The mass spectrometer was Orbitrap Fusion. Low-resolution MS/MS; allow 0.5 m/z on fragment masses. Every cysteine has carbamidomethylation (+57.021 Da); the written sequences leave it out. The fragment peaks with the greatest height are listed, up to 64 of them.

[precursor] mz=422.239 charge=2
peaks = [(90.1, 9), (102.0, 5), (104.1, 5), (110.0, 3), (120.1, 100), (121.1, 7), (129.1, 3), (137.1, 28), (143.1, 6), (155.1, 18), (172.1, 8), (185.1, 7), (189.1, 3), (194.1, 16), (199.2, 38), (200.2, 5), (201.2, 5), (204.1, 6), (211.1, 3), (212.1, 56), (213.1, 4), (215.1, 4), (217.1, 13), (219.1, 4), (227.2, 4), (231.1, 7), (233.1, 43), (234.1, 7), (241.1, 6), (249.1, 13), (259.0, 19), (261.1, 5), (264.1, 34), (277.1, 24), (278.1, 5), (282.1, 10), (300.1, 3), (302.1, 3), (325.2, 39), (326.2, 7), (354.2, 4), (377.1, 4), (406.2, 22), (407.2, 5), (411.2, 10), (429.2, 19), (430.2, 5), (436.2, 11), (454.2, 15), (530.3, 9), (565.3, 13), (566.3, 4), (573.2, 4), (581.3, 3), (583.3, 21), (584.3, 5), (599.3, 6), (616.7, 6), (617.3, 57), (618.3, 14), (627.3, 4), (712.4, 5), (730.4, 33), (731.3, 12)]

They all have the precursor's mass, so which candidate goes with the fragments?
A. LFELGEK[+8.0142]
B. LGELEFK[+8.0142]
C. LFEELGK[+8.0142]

The peptide is LFEELGK[+8.0142] (C).

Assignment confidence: 99%
Explained peaks:
- 120.1: immonium F
- 137.1: y1-H2O+
- 155.1: y1+
- 194.1: y2-H2O+
- 212.1: y2+
- 233.1: a2+
- 261.1: b2+
- 325.2: y3+
- 436.2: y4-H2O+
- 454.2: y4+
- 565.3: y5-H2O+
- 583.3: y5+
- 584.3: y5+ isotope
- 712.4: y6-H2O+
- 730.4: y6+
- 731.3: y6+ isotope